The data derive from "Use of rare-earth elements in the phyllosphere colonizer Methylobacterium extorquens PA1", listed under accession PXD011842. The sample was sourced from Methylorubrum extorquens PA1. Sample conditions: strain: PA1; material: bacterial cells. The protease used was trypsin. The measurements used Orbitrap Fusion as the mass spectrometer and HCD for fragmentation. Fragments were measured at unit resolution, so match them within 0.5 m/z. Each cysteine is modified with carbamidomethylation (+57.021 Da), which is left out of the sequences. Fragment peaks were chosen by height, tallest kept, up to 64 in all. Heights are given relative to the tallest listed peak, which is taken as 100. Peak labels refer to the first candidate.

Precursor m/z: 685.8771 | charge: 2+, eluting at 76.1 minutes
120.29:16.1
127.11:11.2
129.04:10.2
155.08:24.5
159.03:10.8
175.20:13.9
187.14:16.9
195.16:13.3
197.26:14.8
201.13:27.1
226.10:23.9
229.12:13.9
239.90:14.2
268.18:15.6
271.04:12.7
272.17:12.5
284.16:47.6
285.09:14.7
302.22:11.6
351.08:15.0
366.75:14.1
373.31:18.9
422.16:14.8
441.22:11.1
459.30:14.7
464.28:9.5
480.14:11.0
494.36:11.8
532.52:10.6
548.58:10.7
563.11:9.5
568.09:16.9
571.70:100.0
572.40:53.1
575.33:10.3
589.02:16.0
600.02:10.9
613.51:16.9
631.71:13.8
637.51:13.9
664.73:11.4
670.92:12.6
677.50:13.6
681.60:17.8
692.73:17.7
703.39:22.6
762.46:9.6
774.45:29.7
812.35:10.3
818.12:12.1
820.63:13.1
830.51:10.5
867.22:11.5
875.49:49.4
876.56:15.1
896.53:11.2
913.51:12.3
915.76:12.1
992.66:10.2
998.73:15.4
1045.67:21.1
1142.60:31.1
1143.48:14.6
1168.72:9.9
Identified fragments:
| m/z | ion |
|---|---|
| 175.20 | y1 |
| 459.30 | y5 |
| 572.40 | y6 |
| 703.39 | y7 |
| 774.45 | y8 |
| 875.49 | y9 |
| 1045.67 | y11 |
| 1142.60 | y12 |
| 571.70 | y12 2+ |
| 229.12 | b2 |
| 441.22 | y5-H2O |
| 201.13 | a2 |
| 876.56 | y9 13C |
| 1143.48 | y12 13C |
Peptide call: VEPGITAMLAAAAR
Chance of being right: 0.99
Mass error: +0.6 ppm | Share of listed intensity explained: 37% | Bonds covered: 8 of 13 | Organism: Methylorubrum extorquens | Neutral mass: 1369.740 Da | Residues the ladder does not order: V1-E2, G4-I5